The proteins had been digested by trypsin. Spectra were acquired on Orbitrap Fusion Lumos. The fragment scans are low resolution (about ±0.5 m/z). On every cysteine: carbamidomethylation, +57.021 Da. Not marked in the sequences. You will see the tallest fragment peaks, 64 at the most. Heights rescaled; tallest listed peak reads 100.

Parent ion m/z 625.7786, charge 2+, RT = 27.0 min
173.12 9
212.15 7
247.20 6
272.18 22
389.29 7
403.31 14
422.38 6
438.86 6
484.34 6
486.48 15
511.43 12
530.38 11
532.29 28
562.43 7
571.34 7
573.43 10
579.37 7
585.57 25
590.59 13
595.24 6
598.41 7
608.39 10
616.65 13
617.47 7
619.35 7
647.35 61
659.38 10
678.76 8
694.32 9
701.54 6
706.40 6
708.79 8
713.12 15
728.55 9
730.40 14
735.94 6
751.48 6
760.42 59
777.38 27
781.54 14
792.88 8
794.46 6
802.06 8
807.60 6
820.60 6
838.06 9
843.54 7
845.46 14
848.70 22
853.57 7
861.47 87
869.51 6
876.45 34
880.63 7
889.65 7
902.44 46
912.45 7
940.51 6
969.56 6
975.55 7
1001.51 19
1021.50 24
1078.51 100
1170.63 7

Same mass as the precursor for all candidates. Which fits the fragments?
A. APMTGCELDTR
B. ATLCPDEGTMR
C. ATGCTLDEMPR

Final answer: C, ATGCTLDEMPR. Matched b and y ions by option: 3 for A, 5 for B and 12 for C.

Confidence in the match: 99%
Marked peaks:
272.18	y2
403.31	y3
532.29	y4
647.35	y5
760.42	y6
861.47	y7
1021.50	y8
511.43	y8^2
1078.51	y9
590.59	y10^2
173.12	b2
843.54	y7-H2O
212.15	b3-H2O
616.65	precursor-H2O^2